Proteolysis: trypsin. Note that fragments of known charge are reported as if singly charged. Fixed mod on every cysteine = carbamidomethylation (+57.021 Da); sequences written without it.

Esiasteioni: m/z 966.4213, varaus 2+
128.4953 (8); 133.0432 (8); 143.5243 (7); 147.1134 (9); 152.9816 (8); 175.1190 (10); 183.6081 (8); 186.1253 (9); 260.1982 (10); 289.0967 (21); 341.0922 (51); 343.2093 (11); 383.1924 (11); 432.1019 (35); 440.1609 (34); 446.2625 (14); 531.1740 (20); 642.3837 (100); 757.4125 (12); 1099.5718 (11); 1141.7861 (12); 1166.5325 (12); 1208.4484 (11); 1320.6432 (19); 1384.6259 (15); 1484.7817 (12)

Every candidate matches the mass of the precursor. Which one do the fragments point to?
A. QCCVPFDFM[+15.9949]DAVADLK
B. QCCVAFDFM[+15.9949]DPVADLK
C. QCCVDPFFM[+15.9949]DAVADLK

Option B, QCCVAFDFM[+15.9949]DPVADLK. Counting the matched b and y ions gives 5 for A, 7 for B and 5 for C.

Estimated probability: 99%
Fragment assignments:
| m/z | ion |
|---|---|
| 133.0432 | immonium C(cam) |
| 147.1134 | y1 |
| 260.1982 | y2 |
| 289.0967 | b2 |
| 383.1924 | int. DPVA |
| 432.1019 | b3-NH3 |
| 446.2625 | y4 |
| 531.1740 | b4-NH3 |
| 642.3837 | y6 |
| 757.4125 | y7 |
| 1166.5325 | y10 |
| 1320.6432 | y12-CH4SO |